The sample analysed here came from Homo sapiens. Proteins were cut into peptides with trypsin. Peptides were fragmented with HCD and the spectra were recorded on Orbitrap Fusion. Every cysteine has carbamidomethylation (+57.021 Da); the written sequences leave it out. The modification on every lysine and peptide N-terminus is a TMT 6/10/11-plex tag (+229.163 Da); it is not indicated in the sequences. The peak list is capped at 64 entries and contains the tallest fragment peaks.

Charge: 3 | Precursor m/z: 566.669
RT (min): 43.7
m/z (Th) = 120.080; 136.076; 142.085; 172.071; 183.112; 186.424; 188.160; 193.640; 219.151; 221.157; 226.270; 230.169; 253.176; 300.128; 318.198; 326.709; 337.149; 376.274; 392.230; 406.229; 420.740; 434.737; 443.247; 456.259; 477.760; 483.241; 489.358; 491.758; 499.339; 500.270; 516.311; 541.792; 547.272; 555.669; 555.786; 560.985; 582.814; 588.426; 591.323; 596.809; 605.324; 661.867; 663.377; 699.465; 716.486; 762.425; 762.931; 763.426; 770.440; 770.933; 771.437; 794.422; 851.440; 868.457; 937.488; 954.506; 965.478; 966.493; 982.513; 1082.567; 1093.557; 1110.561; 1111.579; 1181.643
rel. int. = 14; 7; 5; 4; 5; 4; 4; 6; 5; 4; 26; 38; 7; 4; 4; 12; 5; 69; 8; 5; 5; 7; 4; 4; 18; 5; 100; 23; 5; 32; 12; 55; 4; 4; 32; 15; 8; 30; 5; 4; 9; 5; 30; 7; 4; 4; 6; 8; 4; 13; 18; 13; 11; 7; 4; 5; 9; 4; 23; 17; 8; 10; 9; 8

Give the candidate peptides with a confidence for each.
RFFMGNQVLK (confidence 0.99)

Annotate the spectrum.
F immonium	120.080
GN internal	172.071
b1 2+	193.640
intact tag	230.169
GNQ internal	300.128
y1	376.274
b4 2+	406.229
b5 2+	434.737
b6-NH3 2+	483.241
y2	489.358
b6 2+	491.758
b2-NH3	516.311
b7-NH3 2+	547.272
b7 2+	555.786
precursor-NH3 3+	560.985
y3	588.426
b8-NH3 2+	596.809
b8 2+	605.324
b9 2+	661.867
b3-NH3	663.377
y4-NH3	699.465
y4	716.486
b4-NH3	794.422
b5-NH3	851.440
b5	868.457
b6-NH3	965.478
b6	982.513
a7	1082.567
b7-NH3	1093.557
b7	1110.561

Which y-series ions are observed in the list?
y1, y2, y3 and y4.